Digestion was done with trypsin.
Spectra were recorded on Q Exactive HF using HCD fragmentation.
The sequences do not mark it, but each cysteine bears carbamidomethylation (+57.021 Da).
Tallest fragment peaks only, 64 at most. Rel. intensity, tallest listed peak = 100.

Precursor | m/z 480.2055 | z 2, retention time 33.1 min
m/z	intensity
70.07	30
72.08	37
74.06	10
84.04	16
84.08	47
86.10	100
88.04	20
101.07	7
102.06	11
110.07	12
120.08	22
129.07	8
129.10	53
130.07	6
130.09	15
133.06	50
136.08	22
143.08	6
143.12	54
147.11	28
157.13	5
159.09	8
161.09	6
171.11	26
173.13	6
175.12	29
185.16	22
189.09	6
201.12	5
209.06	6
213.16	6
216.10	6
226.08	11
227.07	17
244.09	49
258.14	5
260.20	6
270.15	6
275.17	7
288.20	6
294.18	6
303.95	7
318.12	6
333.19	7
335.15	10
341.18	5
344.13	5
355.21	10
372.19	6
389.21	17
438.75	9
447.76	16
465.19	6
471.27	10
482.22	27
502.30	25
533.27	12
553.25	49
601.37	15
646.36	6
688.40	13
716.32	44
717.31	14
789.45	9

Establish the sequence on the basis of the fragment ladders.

The precursor m/z of 480.2055 at charge 2+ translates to a neutral mass of 958.396 Da.

y series, reading in from the C-terminus, initial value water plus a proton (19.018):
y1 175.12: +156.10 = R
y2 335.15: +160.03 = C(+57.02)
y3 482.22: +147.07 = F
y4 553.25: +71.03 = A
y5 716.32: +163.07 = Y
Taking the last y ion from MH+ leaves 243.08 = a gap that fits D + Q, or E + N, or G + W (order open)

Partial sequence: [243.08]YAFCR.

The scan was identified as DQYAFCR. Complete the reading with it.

DQ weighs 243.086, for the gap of 243.08.
The peptide's calculated mass is 958.397 Da.

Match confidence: confident
Assignments: [(175.12, "y1"), (335.15, "y2"), (482.22, "y3"), (553.25, "y4"), (716.32, "y5"), (244.09, "b2"), (318.12, "y2-NH3"), (465.19, "y3-NH3"), (226.08, "b2-H2O"), (227.07, "b2-NH3"), (88.04, "a1"), (216.10, "a2"), (84.04, "immonium Q-NH3"), (101.07, "immonium Q"), (120.08, "immonium F"), (136.08, "immonium Y")]
Likely also present: GLTSVINQK (2+, m/z 480.28): y1 147.11, b2 171.11, y2 275.17, y3 389.21, y4 502.30, y5 601.37, y6 688.40, y7 789.45